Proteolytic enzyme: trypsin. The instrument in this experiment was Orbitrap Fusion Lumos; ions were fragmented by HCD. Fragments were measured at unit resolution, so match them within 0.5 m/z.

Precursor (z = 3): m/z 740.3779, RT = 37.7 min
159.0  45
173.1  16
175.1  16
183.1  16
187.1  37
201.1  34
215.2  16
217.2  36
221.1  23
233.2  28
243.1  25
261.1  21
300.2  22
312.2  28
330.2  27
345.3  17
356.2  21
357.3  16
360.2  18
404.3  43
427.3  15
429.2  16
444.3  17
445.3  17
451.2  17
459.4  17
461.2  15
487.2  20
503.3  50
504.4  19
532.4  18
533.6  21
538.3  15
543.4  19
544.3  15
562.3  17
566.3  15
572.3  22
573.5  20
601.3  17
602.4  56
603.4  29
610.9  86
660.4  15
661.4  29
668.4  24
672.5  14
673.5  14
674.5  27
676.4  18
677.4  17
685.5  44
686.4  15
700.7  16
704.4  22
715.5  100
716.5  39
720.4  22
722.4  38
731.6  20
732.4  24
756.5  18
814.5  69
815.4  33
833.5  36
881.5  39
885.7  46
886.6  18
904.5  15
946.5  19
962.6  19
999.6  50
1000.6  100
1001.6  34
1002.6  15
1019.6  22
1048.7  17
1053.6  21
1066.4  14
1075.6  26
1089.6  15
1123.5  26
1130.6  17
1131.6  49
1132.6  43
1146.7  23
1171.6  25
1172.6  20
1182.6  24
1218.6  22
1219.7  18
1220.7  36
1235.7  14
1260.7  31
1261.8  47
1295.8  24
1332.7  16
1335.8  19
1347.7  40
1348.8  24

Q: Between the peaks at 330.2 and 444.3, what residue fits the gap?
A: The difference is 114.1, which corresponds to asparagine (N), residue mass 114.0.

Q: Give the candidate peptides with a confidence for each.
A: SEINQIAQDGDYAVIVVGAEK [very strong]

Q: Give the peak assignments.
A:
b2	217.2
b3-H2O	312.2
b3	330.2
y4	404.3
b4	444.3
y5	503.3
y5 iso1	504.4
b5	572.3
y6	602.4
y6 iso1	603.4
y12^2+	610.9
b6	685.5
b6 iso1	686.4
y7	715.5
y7 iso1	716.5
y14^2+	732.4
b7	756.5
y8	814.5
y8 iso1	815.4
y9	885.7
y9 iso1	886.6
b9	999.6
y10	1048.7
y11-NH3	1146.7
b11	1171.6
b11 iso1	1172.6
y12	1220.7
y13	1335.8

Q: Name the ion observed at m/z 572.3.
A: The peak at m/z 572.3 is assigned to b5, which represents the first 5 residues (SEINQ), charge 1+.

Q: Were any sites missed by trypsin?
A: No.